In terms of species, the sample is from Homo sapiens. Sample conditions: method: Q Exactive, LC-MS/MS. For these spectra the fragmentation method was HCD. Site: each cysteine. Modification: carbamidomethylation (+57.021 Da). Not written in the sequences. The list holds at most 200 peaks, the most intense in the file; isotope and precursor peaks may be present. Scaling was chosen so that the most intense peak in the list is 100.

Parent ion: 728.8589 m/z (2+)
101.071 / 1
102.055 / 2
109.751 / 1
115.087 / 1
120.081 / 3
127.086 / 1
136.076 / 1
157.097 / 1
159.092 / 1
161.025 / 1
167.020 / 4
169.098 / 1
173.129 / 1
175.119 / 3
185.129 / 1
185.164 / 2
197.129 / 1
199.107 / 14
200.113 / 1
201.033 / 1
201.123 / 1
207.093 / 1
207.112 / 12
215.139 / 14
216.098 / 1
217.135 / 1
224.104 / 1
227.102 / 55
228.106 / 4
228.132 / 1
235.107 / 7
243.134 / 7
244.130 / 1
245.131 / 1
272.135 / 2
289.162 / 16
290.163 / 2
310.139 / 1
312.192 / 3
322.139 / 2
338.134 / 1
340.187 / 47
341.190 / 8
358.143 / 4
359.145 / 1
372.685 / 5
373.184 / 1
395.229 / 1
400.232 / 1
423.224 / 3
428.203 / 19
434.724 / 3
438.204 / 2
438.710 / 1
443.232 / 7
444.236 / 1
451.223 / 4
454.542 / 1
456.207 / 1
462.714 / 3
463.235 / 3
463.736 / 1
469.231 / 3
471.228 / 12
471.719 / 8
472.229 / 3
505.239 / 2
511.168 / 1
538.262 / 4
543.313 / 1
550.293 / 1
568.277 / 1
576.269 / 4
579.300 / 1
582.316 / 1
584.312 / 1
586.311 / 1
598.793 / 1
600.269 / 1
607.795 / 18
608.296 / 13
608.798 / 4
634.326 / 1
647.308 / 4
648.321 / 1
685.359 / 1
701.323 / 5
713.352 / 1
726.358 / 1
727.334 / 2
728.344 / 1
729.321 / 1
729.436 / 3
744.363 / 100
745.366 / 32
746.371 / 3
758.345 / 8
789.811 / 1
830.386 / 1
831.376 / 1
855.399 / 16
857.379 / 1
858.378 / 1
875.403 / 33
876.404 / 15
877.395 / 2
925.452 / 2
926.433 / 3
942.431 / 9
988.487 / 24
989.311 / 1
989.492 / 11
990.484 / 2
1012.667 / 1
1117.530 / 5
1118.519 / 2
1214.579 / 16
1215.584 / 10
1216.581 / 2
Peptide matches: {"LEPEIMPAATDNR": "99%"}
Modified residues: none
Molecular formula: C61H101N17O22S
Theoretical neutral mass: 1455.7028 Da
Bond coverage: 10 of 12
Species: Homo sapiens
Residues whose order the peaks leave open: L1-E2, T10-D11
Assigned peaks:
744.363  y_7+
227.102  int(EP)
340.187  b_3+
875.403  y_8+
745.366  y_7+ 13C
988.487  y_9+
607.795  y_11++
289.162  y_2+
1214.579  y_11+
876.404  y_8+ 13C
215.139  a_2+
199.107  int(EP-CO)
608.296  y_11++ 13C
471.228  int(PEIM)
989.492  y_9+ 13C
1215.584  y_11+ 13C
341.190  b_3+ 13C
243.134  b_2+
1117.530  y_10+
372.685  y_7++
647.308  y_6+
451.223  b_4-H2O+
608.798  y_11++ 13C2
228.106  int(EP) 13C
576.269  y_5+
175.119  y_1+
746.371  y_7+ 13C2
312.192  a_3+
472.229  int(PEIM) 13C
469.231  b_4+
272.135  y_2-NH3+
505.239  y_4+
290.163  y_2+ 13C
1216.581  y_11+ 13C2
102.055  immonium E
438.204  y_8++
582.316  b_5+
373.184  y_7++ 13C
456.207  int(PAATD)
200.113  int(EP-CO) 13C
598.793  y_11-H2O++
245.131  int(IM)
438.710  y_8++ 13C
713.352  b_6+
685.359  a_6+
726.358  y_7-H2O+
217.135  int(IM-CO)
568.277  int(PEIMP)
169.098  int(PA)
244.130  int(AAT)